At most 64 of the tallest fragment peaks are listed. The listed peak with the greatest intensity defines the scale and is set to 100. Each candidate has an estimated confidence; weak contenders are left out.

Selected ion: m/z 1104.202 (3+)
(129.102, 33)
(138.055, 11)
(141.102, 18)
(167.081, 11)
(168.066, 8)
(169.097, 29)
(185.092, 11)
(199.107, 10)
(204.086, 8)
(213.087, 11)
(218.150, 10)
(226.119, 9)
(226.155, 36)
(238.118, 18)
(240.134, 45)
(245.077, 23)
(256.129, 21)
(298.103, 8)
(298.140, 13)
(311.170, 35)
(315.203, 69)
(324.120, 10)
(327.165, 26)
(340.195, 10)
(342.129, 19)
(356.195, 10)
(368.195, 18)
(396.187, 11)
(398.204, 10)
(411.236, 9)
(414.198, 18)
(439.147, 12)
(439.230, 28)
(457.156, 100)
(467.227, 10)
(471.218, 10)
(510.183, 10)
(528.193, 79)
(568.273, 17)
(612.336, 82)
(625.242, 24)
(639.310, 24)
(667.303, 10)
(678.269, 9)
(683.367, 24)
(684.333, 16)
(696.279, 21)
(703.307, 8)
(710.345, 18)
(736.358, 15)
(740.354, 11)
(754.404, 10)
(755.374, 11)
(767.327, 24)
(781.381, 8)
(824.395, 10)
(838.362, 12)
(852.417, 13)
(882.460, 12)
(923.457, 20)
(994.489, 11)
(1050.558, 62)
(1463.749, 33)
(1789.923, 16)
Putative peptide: (pyro)-QTEDAPAAAGAEAANVAPSAAPTSQPAGAAAPAEPKA
Match probability: 0.90
Modifications: cyclisation to pyroglutamate on the N-terminus; Chemical formula: C140H220N40O53; Share of listed intensity explained: 75%; Neutral mass: 3309.584 Da; Stretches of unproven order: Q1-T2, G10-A17, P18-A21, P22-Q25, P26-A27, G28-A29, P32-E34, K36-A37
Peak annotations: 218.150 is y2, 315.203 is y3, 612.336 is y6, 683.367 is y7, 754.404 is y8, 882.460 is y10, 1050.558 is y12, 1463.749 is y16, 1789.923 is y20, 213.087 is b2, 342.129 is b3, 457.156 is b4, 528.193 is b5, 625.242 is b6, 696.279 is b7, 767.327 is b8, 838.362 is b9, 324.120 is b3-H2O, 439.147 is b4-H2O, 510.183 is b5-H2O, 678.269 is b7-H2O, 185.092 is a2, 141.102 is int(AP-CO), 169.097 is int(AP), 199.107 is int(PT), 226.119 is int(QP), 226.155 is int(PK), 238.118 is int(APS-H2O), 240.134 is int(APA), 245.077 is int(ED), 256.129 is int(APS), 298.140 is int(PAE), 311.170 is int(APAA), 327.165 is int(APSA), 356.195 is int(AANV), 368.195 is int(PAAAG), 414.198 is int(PTSQ), 439.230 is int(PAAAGA)

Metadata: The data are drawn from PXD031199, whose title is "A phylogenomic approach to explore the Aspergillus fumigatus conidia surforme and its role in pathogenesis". The sample: material: conidial surface peptides (trypsin shaving); medium: potato dextrose agar. Cleaved with trypsin. The peptides were measured on Q Exactive HF.